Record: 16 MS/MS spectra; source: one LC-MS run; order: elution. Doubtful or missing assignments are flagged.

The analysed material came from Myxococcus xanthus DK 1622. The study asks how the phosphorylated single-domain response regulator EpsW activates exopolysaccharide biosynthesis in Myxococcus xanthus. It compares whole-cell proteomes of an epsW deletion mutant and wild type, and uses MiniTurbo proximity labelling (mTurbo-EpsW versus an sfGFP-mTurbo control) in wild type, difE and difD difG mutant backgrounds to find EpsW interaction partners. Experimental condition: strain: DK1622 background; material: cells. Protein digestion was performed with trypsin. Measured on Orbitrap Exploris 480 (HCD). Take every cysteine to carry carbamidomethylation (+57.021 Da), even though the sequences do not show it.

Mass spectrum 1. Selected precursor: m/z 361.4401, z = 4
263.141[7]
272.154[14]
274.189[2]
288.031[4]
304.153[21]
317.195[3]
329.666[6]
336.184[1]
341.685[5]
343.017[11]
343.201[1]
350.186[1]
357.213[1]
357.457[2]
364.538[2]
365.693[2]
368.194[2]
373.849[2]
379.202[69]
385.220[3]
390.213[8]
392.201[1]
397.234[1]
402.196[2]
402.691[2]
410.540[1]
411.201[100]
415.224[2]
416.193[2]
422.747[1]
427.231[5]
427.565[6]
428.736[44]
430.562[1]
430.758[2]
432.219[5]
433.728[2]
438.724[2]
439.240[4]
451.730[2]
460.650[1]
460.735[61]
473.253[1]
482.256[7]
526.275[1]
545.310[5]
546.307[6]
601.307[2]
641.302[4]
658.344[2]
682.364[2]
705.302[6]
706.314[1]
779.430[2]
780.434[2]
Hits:
1. YSTKPSPHLDAAR, strong, 90%
Calculated monoisotopic mass: 1441.7314 Da
Matched intensity: 12%
Backbone bonds with an ion: 9 of 12
Observed mass: 1441.731 Da
Order taken from the database: S2-T3, A11-R13
Fragment ions: {"317.195": "y3", "432.219": "y4", "545.310": "y5", "682.364": "y6", "341.685": "y6++", "390.213": "y7++", "433.728": "y8++", "482.256": "y9++", "546.307": "y10++", "364.538": "y10+++", "427.231": "y12+++", "473.253": "y9-H2O++", "427.565": "y12+++ M+1"}

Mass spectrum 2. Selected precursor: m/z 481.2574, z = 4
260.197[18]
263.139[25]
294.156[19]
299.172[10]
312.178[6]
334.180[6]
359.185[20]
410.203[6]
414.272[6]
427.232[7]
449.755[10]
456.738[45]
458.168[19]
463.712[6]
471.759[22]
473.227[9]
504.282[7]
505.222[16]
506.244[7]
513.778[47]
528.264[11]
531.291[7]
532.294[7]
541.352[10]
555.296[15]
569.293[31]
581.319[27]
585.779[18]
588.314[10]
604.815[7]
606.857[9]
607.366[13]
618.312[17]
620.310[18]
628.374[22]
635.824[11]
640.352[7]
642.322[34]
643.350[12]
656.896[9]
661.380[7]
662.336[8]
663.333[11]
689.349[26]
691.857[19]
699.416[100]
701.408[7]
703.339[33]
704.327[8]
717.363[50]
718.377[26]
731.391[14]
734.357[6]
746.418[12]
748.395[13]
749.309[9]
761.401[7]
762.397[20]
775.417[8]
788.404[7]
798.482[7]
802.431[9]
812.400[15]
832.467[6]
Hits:
1. LQNALVIDDKGN(+0.98)TNLHR, moderate, 80%
2. LQNALVIDDKGNTN(+0.98)LHR, very weak, 5%
Observed mass: 1921.000 Da
Fragment ions under the best match: {"312.178": "y2", "640.352": "y5", "812.400": "y7", "528.264": "y9++", "585.779": "y10++", "642.322": "y11++", "691.857": "y12++", "748.395": "y13++", "427.232": "b4", "410.203": "b4-NH3"}

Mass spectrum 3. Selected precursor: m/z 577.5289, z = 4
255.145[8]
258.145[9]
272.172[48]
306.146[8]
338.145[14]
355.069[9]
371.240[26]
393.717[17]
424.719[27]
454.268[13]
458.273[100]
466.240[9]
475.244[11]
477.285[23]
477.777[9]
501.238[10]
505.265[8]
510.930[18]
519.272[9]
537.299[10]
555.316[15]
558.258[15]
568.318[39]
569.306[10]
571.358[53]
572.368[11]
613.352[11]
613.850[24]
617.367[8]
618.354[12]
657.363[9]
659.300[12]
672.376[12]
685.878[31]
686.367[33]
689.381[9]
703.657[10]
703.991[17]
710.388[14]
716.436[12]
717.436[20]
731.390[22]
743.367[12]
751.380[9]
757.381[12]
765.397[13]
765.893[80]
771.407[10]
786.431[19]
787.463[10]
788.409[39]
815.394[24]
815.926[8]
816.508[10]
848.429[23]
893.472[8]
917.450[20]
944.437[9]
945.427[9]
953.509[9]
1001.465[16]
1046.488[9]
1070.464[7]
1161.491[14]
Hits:
1. KEPVTMEEGCLSVPREWEK via the M+3 peak, very weak, 35%
Observed mass: 2306.086 Da (M+3 peak)
Fragment ions: {"258.145": "b2", "454.268": "b4", "555.316": "b5", "686.367": "b6", "815.394": "b7", "944.437": "b8", "1001.465": "b9", "501.238": "b9++", "1161.491": "b10", "537.299": "b5-H2O", "848.429": "b15-H2O++"}

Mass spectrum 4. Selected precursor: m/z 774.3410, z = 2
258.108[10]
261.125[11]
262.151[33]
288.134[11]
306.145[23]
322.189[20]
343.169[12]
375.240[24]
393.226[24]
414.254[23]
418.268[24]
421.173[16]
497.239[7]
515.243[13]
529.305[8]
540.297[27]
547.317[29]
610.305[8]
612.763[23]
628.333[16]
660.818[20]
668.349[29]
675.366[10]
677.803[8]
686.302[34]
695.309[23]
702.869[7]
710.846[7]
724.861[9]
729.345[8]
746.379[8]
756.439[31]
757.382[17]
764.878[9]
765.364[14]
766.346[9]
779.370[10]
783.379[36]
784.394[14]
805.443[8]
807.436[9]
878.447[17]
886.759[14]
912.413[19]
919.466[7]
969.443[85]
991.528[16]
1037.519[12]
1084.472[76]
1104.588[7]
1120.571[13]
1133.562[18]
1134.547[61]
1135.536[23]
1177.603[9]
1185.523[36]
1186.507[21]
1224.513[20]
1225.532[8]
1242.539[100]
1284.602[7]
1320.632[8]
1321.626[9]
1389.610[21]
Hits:
1. SAFGTDGEDQFAFR, very strong, 99%
Calculated monoisotopic mass: 1546.6688 Da
Matched intensity: 49%
Backbone bonds with an ion: 11 of 13
Observed mass: 1546.667 Da
Order taken from the database: S1-A2, F13-R14
Fragment ions: {"322.189": "y2", "393.226": "y3", "540.297": "y4", "668.349": "y5", "783.379": "y6", "912.413": "y7", "969.443": "y8", "1084.472": "y9", "1185.523": "y10", "1242.539": "y11", "1389.610": "y12", "695.309": "y12++", "306.145": "b3", "765.364": "y6-H2O", "766.346": "y6-NH3", "1225.532": "y11-NH3", "612.763": "y11-H2O++", "686.302": "y12-H2O++", "288.134": "b3-H2O", "421.173": "internal FGTD"}

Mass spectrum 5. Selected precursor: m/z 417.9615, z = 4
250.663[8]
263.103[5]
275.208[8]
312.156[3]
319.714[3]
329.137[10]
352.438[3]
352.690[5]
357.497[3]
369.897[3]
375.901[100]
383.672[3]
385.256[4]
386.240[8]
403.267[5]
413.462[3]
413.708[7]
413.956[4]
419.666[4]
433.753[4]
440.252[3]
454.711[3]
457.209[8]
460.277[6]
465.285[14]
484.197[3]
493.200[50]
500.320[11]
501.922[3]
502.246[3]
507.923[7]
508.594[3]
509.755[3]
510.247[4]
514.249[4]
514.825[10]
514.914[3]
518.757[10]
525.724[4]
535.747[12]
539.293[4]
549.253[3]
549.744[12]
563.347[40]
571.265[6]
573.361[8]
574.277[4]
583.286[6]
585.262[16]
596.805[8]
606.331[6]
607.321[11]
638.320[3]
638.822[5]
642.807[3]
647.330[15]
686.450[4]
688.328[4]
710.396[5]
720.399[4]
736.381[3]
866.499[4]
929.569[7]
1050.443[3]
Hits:
1. FDITGVAQDLAPQKK with a calcium ion in place of two protons (+37.947 Da) (unlocalised), strong, 90%
Observed mass: 1667.817 Da
Fragment ions: {"275.208": "y2", "403.267": "y3", "500.320": "y4", "250.663": "y4++", "518.757": "y9++", "596.805": "y11++", "647.330": "y12++", "352.438": "y13++++", "507.923": "y14+++", "263.103": "b2", "385.256": "y3-H2O", "386.240": "y3-NH3", "509.755": "y9-H2O++", "510.247": "y9-NH3++", "638.320": "y12-H2O++", "413.462": "p-H2O++++", "413.708": "p-NH3++++", "413.956": "p-NH3++++ M+1"}

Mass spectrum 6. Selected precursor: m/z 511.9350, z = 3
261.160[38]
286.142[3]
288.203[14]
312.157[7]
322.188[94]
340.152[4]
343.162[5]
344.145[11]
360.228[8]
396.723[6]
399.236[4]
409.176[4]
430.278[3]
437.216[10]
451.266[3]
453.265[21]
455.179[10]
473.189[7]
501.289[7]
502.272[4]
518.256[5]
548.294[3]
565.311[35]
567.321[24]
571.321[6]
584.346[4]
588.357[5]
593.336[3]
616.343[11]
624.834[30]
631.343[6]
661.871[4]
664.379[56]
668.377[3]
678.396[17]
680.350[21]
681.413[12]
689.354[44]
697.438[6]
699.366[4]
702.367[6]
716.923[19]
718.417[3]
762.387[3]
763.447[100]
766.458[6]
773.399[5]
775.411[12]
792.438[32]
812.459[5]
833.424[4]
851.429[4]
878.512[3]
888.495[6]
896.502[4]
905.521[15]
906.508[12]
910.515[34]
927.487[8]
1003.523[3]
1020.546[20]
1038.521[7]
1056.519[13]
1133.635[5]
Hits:
1. GVEDLDLNLKDFR, very strong, 99%
Calculated monoisotopic mass: 1532.7835 Da
Matched intensity: 47%
Backbone bonds with an ion: 11 of 12
Observed mass: 1532.783 Da
Order taken from the database: G1-V2
Fragment ions: {"322.188": "y2", "437.216": "y3", "565.311": "y4", "678.396": "y5", "792.438": "y6", "396.723": "y6++", "905.521": "y7", "453.265": "y7++", "1020.546": "y8", "1133.635": "y9", "567.321": "y9++", "624.834": "y10++", "689.354": "y11++", "286.142": "b3", "680.350": "b12++", "775.411": "y6-NH3", "888.495": "y7-NH3", "1003.523": "y8-NH3", "343.162": "internal DLN", "344.145": "internal VED", "473.189": "internal EDLD"}

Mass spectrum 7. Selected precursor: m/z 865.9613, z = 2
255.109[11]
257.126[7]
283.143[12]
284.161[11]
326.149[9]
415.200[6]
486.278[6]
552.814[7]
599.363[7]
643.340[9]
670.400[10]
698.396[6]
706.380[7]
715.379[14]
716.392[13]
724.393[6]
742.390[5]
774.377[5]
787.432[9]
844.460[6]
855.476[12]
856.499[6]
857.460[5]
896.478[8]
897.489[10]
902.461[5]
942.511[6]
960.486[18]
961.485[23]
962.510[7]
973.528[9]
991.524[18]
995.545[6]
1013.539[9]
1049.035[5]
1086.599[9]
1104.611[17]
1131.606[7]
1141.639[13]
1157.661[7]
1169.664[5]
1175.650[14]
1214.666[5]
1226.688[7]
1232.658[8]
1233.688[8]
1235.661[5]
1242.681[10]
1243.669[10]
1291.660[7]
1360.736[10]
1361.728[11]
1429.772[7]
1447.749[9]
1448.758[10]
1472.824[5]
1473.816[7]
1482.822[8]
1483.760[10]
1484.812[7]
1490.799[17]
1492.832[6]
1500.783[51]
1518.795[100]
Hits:
1. EFTKPIAGFIAGQSAPP, very strong, 99%
Calculated monoisotopic mass: 1729.9039 Da
Matched intensity: 54%
Backbone bonds with an ion: 10 of 16
Observed mass: 1729.908 Da
Order taken from the database: E1-I6
Fragment ions: {"284.161": "y3", "716.392": "b6", "787.432": "b7", "844.460": "b8", "991.524": "b9", "1104.611": "b10", "552.814": "b10++", "1175.650": "b11", "1232.658": "b12", "1360.736": "b13", "1447.749": "b14", "724.393": "b14++", "1518.795": "b15", "698.396": "b6-H2O", "973.528": "b9-H2O", "1086.599": "b10-H2O", "1214.666": "b12-H2O", "1429.772": "b14-H2O", "715.379": "b14-H2O++", "1500.783": "b15-H2O", "1490.799": "a15", "857.460": "p-NH3++", "257.126": "internal AGQ", "1361.728": "b13 M+1", "1448.758": "b14 M+1"}

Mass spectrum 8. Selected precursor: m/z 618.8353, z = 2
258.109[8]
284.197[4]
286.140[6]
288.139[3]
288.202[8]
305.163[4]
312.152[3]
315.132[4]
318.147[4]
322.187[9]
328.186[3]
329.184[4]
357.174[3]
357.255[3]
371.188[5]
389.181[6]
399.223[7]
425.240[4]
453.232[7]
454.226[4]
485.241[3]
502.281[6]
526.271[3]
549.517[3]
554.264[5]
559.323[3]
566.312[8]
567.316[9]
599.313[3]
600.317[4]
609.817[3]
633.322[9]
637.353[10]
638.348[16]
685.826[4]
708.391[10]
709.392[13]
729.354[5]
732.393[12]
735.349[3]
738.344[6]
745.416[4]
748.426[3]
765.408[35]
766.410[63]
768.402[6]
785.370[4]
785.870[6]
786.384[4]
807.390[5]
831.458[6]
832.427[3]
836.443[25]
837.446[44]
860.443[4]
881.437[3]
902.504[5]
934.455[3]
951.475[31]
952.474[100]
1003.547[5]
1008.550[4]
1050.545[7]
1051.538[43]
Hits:
1. ALVDAGAALMFR via the M+2 peak, very strong, 99%
Calculated monoisotopic mass: 1233.6540 Da
Matched intensity: 62%
Backbone bonds with an ion: 9 of 11
Observed mass: 1235.656 Da (M+2 peak)
Order taken from the database: A1-L2, F11-R12
Fragment ions: {"322.187": "y2", "453.232": "y3", "566.312": "y4", "637.353": "y5", "708.391": "y6", "765.408": "y7", "836.443": "y8", "951.475": "y9", "1050.545": "y10", "284.197": "b3", "399.223": "b4", "305.163": "y2-NH3", "934.455": "y9-NH3", "286.140": "internal VDA", "315.132": "internal DAGA", "328.186": "internal LVD", "567.316": "y4 M+1", "709.392": "y6 M+1", "766.410": "y7 M+1", "837.446": "y8 M+1", "952.474": "y9 M+1"}

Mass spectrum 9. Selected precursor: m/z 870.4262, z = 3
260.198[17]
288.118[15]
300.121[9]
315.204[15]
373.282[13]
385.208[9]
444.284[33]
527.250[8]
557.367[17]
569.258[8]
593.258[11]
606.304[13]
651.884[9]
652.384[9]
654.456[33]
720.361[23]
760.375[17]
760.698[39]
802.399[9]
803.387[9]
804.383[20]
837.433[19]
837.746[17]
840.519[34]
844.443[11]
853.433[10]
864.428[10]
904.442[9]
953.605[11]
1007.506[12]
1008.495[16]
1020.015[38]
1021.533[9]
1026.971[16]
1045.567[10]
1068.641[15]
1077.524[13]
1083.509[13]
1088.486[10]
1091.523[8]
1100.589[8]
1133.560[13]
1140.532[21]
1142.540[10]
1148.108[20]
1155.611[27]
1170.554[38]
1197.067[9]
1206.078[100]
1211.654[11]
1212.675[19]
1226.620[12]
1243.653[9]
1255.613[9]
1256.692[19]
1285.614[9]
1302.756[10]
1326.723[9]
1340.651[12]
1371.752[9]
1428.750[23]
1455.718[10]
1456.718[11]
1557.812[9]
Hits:
1. VVAGEDPITHLGLDYYGDDLPLSK and a sodium ion in place of a proton (+21.982 Da), position not fixed by the fragments, strong, 90%
Observed mass: 2608.257 Da
Fragment ions: {"444.284": "y4", "557.367": "y5", "844.443": "y8", "1007.506": "y9", "1170.554": "y10", "1285.614": "y11", "1455.718": "y13", "853.433": "y15++", "1077.524": "y19++", "1206.078": "y22++", "804.383": "y22+++", "1255.613": "y23++", "593.258": "b6", "803.387": "b8", "904.442": "b9", "606.304": "b12++", "720.361": "b14++", "1026.971": "b19++", "1083.509": "b20++", "385.208": "y7-H2O++", "1197.067": "y22-H2O++", "864.428": "p-H2O+++", "1456.718": "y13 M+1"}

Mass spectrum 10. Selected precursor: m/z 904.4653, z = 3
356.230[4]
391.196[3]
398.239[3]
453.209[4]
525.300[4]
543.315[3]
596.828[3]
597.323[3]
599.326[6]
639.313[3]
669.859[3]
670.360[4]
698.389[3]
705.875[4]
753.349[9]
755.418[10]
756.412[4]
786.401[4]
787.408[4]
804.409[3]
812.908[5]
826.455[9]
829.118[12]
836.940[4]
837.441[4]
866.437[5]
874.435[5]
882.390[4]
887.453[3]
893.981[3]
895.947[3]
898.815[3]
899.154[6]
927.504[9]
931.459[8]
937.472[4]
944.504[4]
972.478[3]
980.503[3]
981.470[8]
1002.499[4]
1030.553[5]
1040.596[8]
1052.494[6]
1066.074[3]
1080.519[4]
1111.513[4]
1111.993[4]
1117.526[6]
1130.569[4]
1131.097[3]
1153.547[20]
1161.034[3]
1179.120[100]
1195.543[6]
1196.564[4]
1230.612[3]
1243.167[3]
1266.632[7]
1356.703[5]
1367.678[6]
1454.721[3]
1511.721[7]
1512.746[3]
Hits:
1. QVLDLGSGPGPVAFAALDAGGGQVTAADR via the M+1 peak, weak, 60%
Observed mass: 2710.374 Da (M+1 peak)
Fragment ions: {"874.435": "y9", "931.459": "y10", "1002.499": "y11", "1117.526": "y12", "1230.612": "y13"}

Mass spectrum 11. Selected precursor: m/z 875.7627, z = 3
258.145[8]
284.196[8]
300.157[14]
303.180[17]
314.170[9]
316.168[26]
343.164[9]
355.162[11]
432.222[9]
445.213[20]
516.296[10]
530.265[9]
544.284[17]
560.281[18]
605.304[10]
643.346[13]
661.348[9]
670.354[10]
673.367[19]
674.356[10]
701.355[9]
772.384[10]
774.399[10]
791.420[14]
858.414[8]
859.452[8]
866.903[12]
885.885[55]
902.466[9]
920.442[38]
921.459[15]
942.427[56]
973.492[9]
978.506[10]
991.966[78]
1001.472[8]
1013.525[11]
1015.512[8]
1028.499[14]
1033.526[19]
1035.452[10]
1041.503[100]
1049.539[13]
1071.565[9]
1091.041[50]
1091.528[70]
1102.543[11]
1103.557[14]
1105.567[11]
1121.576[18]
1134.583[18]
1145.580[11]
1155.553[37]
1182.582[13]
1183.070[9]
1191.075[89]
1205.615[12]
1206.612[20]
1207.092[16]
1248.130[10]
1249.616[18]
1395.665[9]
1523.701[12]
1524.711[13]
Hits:
1. MLAEVVVLPQEEYENWIQEQR, carrying a sodium ion in place of a proton (+21.982 Da) at an undetermined site, strong, 90%
Observed mass: 2624.266 Da
Fragment ions: {"303.180": "y2", "432.222": "y3", "560.281": "y4", "673.367": "y5", "859.452": "y6", "973.492": "y7", "1102.543": "y8", "885.885": "y13++", "942.427": "y14++", "991.966": "y15++", "1041.503": "y16++", "1091.041": "y17++", "1155.553": "y18++", "1191.075": "y19++", "316.168": "b3", "445.213": "b4", "544.284": "b5", "643.346": "b6", "1182.582": "y19-NH3++", "300.157": "internal AEV", "314.170": "internal LAE"}

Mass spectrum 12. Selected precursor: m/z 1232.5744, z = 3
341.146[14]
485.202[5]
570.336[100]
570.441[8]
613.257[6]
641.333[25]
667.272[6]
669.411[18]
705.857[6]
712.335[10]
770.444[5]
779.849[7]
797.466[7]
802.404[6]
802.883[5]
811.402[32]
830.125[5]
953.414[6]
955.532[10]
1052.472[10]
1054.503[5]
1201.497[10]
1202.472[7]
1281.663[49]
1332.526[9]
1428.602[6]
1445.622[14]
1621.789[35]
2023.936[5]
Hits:
1. AATCFTCGFNAMILLTDGEPNEPGGDSAQVPAQVR via the M+1 peak, strong, 90%
Calculated monoisotopic mass: 3693.6862 Da
Matched intensity: 83%
Backbone bonds with an ion: 11 of 34
Observed mass: 3694.701 Da (M+1 peak)
Order taken from the database: A1-A11, T16-E19, P20-N21, P23-D26, S27-A28, P31-R35
Fragment ions: {"570.336": "y5", "669.411": "y6", "797.466": "y7", "955.532": "y9", "1281.663": "y13", "641.333": "y13++", "705.857": "y14++", "1621.789": "y16", "811.402": "y16++", "2023.936": "y20", "1201.497": "b11", "1332.526": "b12", "1445.622": "b13", "802.404": "y16-H2O++", "802.883": "y16-NH3++", "1428.602": "b13-NH3", "341.146": "internal EPN", "485.202": "internal PGGDSA"}

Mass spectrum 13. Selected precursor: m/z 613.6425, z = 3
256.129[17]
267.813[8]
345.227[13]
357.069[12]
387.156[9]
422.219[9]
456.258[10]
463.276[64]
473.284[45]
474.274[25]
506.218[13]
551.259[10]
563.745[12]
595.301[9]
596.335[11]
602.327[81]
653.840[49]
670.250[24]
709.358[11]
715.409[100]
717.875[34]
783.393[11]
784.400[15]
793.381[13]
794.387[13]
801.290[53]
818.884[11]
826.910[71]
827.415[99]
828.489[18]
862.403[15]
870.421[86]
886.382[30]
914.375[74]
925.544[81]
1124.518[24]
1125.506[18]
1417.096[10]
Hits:
1. VSSMQDMIPLLEQVAR with a sodium ion in place of a proton (+21.982 Da) (unlocalised), strong, 90%
Observed mass: 1837.906 Da
Fragment ions: {"345.227": "y3", "473.284": "y4", "602.327": "y5", "715.409": "y6", "828.489": "y7", "925.544": "y8", "463.276": "y8++", "653.840": "y11++", "717.875": "y12++", "783.393": "y13++", "826.910": "y14++", "870.421": "y15++", "670.250": "b6", "801.290": "b7", "914.375": "b8", "1124.518": "b10", "456.258": "y4-NH3", "709.358": "y12-NH3++", "256.129": "b3-H2O", "886.382": "a8", "827.415": "y14++ M+1"}

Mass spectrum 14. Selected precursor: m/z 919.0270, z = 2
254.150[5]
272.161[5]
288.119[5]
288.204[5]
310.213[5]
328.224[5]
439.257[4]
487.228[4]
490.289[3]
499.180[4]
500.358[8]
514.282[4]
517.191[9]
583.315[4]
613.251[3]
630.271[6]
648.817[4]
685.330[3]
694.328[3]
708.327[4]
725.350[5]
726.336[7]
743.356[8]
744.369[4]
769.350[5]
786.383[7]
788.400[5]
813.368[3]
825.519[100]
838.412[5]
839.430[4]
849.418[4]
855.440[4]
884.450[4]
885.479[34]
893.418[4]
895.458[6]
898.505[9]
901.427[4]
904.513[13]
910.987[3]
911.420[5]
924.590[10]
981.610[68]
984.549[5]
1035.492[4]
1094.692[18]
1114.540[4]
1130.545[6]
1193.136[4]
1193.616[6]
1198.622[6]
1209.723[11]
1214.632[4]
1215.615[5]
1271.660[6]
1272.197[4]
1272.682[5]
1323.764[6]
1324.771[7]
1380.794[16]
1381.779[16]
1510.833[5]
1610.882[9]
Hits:
1. LITEGNDIGVPLDLVLR, very strong, 99%
Calculated monoisotopic mass: 1836.0357 Da
Matched intensity: 56%
Backbone bonds with an ion: 11 of 16
Observed mass: 1836.039 Da
Order taken from the database: P11-D13, L14-V15, L16-R17
Fragment ions: {"288.204": "y2", "500.358": "y4", "825.519": "y7", "924.590": "y8", "981.610": "y9", "1094.692": "y10", "1209.723": "y11", "1323.764": "y12", "1380.794": "y13", "1610.882": "y15", "328.224": "b3", "514.282": "b5", "743.356": "b7", "310.213": "b3-H2O", "439.257": "b4-H2O", "725.350": "b7-H2O", "726.336": "b7-NH3", "839.430": "b8-NH3", "895.458": "b9-H2O", "254.150": "internal GVP", "288.119": "internal TEG", "1324.771": "y12 M+1"}

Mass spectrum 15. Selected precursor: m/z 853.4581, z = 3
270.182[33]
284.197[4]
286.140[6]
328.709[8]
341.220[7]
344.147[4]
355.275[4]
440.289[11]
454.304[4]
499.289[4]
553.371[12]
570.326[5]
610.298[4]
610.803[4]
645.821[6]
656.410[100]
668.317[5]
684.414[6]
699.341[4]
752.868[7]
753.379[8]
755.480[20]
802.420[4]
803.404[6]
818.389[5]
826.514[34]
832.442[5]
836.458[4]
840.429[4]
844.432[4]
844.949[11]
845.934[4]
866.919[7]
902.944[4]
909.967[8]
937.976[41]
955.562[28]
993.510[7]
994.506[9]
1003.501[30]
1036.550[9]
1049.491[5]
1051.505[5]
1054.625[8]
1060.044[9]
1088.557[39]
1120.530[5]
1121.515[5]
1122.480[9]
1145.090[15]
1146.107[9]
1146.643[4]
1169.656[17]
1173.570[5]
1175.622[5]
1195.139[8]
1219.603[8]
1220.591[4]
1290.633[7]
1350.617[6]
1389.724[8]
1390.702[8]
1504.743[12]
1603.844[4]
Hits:
1. AVVLGLMGETPEAVDVEAVPAIISR and a sodium ion in place of a proton (+21.982 Da), position not fixed by the fragments, strong, 90%
Observed mass: 2557.352 Da
Fragment ions: {"656.410": "y6", "328.709": "y6++", "755.480": "y7", "826.514": "y8", "955.562": "y9", "1054.625": "y10", "1169.656": "y11", "937.976": "y18++", "1003.501": "y19++", "1060.044": "y20++", "1088.557": "y21++", "1145.090": "y22++", "270.182": "b3", "440.289": "b5", "553.371": "b6", "684.414": "b7", "993.510": "b10", "1219.603": "b12", "1290.633": "b13", "1389.724": "b14", "1504.743": "b15", "994.506": "y19-H2O++", "284.197": "internal LGL", "286.140": "internal AVD", "344.147": "internal DVE"}

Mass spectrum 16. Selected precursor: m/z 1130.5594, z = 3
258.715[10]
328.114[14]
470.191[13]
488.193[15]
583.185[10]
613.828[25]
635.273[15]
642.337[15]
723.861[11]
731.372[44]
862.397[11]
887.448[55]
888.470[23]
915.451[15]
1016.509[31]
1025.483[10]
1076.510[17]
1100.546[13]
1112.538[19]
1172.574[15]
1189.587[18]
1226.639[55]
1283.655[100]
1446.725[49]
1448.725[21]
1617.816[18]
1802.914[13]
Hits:
1. ETDAAFGGLDVLVNNAGQGLYGPLEGVGEEQLR via the M+1 peak, moderate, 80%
Observed mass: 3388.656 Da (M+1 peak)
Fragment ions: {"731.372": "y6", "887.448": "y8", "1016.509": "y9", "1226.639": "y11", "613.828": "y11++", "1283.655": "y12", "642.337": "y12++", "1446.725": "y13", "723.861": "y13++", "1100.546": "y21++", "488.193": "b5", "635.273": "b6", "862.397": "b9", "1076.510": "b11", "1189.587": "b12", "1112.538": "y10-NH3", "328.114": "b3-H2O", "470.191": "b5-H2O"}